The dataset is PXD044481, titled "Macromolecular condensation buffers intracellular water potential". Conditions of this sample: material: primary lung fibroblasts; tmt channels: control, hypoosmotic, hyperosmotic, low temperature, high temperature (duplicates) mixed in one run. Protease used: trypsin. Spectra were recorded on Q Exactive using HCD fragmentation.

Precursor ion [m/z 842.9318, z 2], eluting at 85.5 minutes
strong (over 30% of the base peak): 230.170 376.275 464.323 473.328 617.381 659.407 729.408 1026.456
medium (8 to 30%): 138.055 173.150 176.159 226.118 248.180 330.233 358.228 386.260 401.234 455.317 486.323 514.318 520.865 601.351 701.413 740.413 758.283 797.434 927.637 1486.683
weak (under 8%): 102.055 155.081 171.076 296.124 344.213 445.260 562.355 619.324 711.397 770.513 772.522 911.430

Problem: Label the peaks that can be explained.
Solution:
- Imm-E, 102.055
- whole tag, 230.170
- a1, 330.233
- b1, 358.228
- y1, 376.275
- b2, 445.260
- y2, 562.355
- b4, 619.324
- y3, 659.407
- b6, 911.430
- b7, 1026.456

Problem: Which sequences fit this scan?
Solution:
1. (tmt)-QSSSYEDPWK(tmt) - 0.99

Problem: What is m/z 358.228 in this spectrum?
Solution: Peak m/z 358.228 -> b1: the first residue (Q), charge 1+.

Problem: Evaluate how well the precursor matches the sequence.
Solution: Referenced to the computed m/z of 842.9328, the error is -1.2 ppm.